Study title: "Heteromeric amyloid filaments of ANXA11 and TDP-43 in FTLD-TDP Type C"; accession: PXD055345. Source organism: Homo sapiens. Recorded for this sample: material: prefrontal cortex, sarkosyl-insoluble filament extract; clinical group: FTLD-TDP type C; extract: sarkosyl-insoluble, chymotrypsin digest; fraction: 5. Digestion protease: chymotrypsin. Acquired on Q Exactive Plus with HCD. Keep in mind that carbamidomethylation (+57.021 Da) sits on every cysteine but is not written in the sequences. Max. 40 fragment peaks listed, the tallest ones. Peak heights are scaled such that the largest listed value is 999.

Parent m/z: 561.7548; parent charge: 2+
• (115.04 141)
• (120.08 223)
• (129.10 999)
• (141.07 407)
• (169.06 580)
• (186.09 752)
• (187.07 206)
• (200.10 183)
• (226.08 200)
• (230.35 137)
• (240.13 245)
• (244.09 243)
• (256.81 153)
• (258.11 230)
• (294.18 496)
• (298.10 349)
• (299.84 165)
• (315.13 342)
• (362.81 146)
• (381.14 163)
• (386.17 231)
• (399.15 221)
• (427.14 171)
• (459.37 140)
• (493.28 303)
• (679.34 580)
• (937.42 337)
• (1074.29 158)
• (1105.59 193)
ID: ANEEGEAQKF
Match probability: 99%
Modified residues: none
Chemical formula: C47H71N13O19
Monoisotopic mass: 1121.4989 Da
Backbone bonds with an ion: 5 of 9
Protein's organism: Homo sapiens
Measured neutral mass: 1121.495 Da
Order not shown by the fragments: A1-N2, G5-E6, A7-Q8, K9-F10
Identified fragments:
• (115.04 141) [unassigned]
• (120.08 223) [immonium F]
• (129.10 999) [unassigned]
• (141.07 407) [unassigned]
• (169.06 580) [b2-NH3]
• (186.09 752) [b2]
• (187.07 206) [EG internal]
• (200.10 183) [AQ internal]
• (226.08 200) [NE-H2O internal]
• (230.35 137) [unassigned]
• (240.13 245) [unassigned]
• (244.09 243) [NE internal]
• (256.81 153) [unassigned]
• (258.11 230) [GEA internal]
• (294.18 496) [y2]
• (298.10 349) [b3-NH3]
• (299.84 165) [unassigned]
• (315.13 342) [b3]
• (362.81 146) [unassigned]
• (381.14 163) [unassigned]
• (386.17 231) [GEAQ internal]
• (399.15 221) [unassigned]
• (427.14 171) [b4-NH3]
• (459.37 140) [unassigned]
• (493.28 303) [y4]
• (679.34 580) [y6]
• (937.42 337) [y8]
• (1074.29 158) [unassigned]
• (1105.59 193) [unassigned]